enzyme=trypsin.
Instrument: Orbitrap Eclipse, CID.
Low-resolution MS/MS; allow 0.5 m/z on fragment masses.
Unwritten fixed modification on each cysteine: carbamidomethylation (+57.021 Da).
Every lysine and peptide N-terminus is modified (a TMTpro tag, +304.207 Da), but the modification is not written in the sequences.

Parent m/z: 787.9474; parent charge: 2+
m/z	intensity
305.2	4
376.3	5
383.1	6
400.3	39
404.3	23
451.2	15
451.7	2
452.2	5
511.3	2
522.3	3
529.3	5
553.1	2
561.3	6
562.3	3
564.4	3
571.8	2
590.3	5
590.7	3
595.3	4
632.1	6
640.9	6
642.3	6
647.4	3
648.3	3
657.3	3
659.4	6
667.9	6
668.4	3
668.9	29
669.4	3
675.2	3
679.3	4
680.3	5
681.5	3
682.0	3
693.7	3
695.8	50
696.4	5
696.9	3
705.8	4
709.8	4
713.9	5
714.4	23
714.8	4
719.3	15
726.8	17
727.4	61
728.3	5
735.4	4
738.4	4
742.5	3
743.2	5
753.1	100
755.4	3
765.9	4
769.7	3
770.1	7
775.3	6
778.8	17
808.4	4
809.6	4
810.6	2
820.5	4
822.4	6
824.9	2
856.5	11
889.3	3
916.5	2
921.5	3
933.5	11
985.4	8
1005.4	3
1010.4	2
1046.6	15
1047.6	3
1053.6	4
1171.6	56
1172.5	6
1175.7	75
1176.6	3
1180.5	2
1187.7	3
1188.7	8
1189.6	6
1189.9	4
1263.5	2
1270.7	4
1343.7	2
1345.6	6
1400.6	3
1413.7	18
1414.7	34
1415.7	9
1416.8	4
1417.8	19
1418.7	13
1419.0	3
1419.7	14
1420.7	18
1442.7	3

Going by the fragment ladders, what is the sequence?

With a charge of 2+, the precursor at m/z 787.9474 amounts to 1573.880 Da as a neutral molecule.

y-ion ladder, read starting at the C-terminus, from H2O plus a proton (19.018):
y 400.3: +381.3 = a gap, left open
y 529.3: +129.0 = E
y 642.3: +113.0 = L/I
y 755.4: +113.1 = L/I
y 856.5: +101.1 = T
y 985.4: +128.9 = E
y 1171.6: +186.2 = W
Gap from the last y ion to MH+: 403.3 = V with the terminal +304.21

The b series is read from the N-terminus and starts from a proton (1.007):
b1 404.3: +403.3 = V with the terminal +304.21
b2 590.3: +186.0 = W
b3 719.3: +129.0 = E
b4 820.5: +101.2 = T
b5 933.5: +113.0 = L/I
b6 1046.6: +113.1 = L/I
b7 1175.7: +129.1 = E
Beyond the last b ion, up to the whole peptide (MH+, less water): 381.2 = a gap, left open

What the steps support is VWETLLE(381.3 Da); they leave the rest open. Any L could be I.

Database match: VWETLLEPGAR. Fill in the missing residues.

Gap 381.3 -> PGAR (381.212)
The whole peptide comes to 1573.879 Da, against 1573.880 measured.

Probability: 99%
Ions assigned: {"400.3": "y4", "529.3": "y5", "642.3": "y6", "755.4": "y7", "856.5": "y8", "985.4": "y9", "1171.6": "y10", "404.3": "b1", "590.3": "b2", "719.3": "b3", "820.5": "b4", "933.5": "b5", "1046.6": "b6", "1175.7": "b7", "511.3": "y5-H2O", "738.4": "y7-NH3", "376.3": "a1", "778.8": "parent-H2O²⁺", "1047.6": "b6+i", "1172.5": "y10+i", "1176.6": "b7+i"}